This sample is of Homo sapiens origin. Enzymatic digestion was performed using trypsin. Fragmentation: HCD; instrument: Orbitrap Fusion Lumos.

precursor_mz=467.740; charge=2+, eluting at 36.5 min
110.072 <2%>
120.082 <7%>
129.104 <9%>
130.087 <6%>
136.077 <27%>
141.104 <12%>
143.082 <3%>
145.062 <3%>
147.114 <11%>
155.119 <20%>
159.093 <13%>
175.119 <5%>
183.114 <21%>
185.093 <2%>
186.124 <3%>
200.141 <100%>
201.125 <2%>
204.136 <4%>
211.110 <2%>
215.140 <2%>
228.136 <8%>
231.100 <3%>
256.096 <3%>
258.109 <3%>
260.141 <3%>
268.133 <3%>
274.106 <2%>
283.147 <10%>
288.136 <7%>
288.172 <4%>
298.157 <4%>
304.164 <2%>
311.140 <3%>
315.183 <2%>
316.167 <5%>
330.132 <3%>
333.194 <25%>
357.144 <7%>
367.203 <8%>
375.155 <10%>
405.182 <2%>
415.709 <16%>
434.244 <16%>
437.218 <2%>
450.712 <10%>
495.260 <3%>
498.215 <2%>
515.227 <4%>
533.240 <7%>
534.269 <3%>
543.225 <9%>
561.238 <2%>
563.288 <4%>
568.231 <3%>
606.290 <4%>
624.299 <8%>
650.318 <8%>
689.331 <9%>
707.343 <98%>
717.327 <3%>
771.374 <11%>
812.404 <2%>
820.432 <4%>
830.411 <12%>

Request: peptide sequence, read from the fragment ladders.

For precursor m/z 467.740 and charge 2+: neutral mass 933.465 Da.

y ions: C-terminus first, starting mass water plus a proton (19.018):
y1 147.114: +128.096 = K
y2 333.194: +186.080 = W
y3 434.244: +101.050 = T
y4 563.288: +129.044 = E
y5 650.318: +87.030 = S
y6 707.343: +57.025 = G
y7 820.432: +113.089 = L/I
Subtracting the last y ion from MH+: 114.04 = N

NIGSETWK is the matched peptide, and its calculated mass is 933.456 Da. Telling L from I takes more than these masses.

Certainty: firm, 99%
Fragment assignments:
y1 147.114
y2 333.194
y3 434.244
y4 563.288
y5 650.318
y6 707.343
y7 820.432
b2 228.136
y1-H2O 129.104
y1-NH3 130.087
y2-H2O 315.183
y2-NH3 316.167
y6-H2O 689.331
b2-NH3 211.110
b3-NH3 268.133
a2 200.141
internal GS 145.062
internal ET 231.100
internal GSE-H2O 256.096
internal TW-CO 260.141
internal GSE 274.106
internal TW 288.136
internal GSET 375.155
imm. W 159.093